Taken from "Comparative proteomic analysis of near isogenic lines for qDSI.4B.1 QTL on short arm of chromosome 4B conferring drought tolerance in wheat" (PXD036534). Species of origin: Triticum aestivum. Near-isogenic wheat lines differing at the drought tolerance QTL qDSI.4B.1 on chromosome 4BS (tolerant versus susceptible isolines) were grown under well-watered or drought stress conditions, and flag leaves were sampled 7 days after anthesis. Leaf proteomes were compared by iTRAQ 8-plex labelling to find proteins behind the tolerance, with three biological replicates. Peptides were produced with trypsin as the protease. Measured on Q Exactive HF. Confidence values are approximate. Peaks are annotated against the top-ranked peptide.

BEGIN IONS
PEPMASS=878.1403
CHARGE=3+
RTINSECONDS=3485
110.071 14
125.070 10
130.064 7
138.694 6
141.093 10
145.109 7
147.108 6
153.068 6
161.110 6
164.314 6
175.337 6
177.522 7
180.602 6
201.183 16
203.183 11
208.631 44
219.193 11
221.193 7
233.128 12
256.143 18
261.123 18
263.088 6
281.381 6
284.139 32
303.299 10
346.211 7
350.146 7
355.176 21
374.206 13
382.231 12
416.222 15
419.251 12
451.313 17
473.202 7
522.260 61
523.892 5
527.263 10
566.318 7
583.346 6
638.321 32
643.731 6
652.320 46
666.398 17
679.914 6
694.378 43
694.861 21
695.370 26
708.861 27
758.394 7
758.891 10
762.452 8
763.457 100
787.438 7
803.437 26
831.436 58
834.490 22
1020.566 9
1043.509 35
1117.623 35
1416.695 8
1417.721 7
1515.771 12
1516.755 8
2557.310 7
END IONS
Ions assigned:
ion	m/z
y5	763.457
b6++	522.260
b4	831.436
b8++	652.320
b3	694.378
b6	1043.509
y8	1117.623
internal-PW	284.139
b9++	708.861
a4	803.437
y6	834.490
internal-PWA	355.176
internal-PY	261.123
internal-PW-CO	256.143
y4	666.398
y1	451.313
b4++	416.222
imm H	110.071
internal-PYI	374.206
internal-PY-CO	233.128
y5++	382.231
b1	419.251
b10	1515.771
b10++ 13C	758.891
y7	1020.566
b9	1416.695
internal-PDPY	473.202
b10++	758.394
b2	566.318
Top hit: (+304.21)-NFQHPDPYIVPWAPGGTK(+304.21)
Assignment confidence: 99%
Mass error: -2.6 ppm; Matched intensity: 67%; Cleavages seen: 13 of 17; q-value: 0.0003; Protein match: NADH dehydrogenase [ubiquinone] 1 beta subcomplex subunit 9 (LOC123166843, A0A1D6CQ74); Position in protein: 75-92; Organism: Triticum aestivum; Observed mass: 2631.399 Da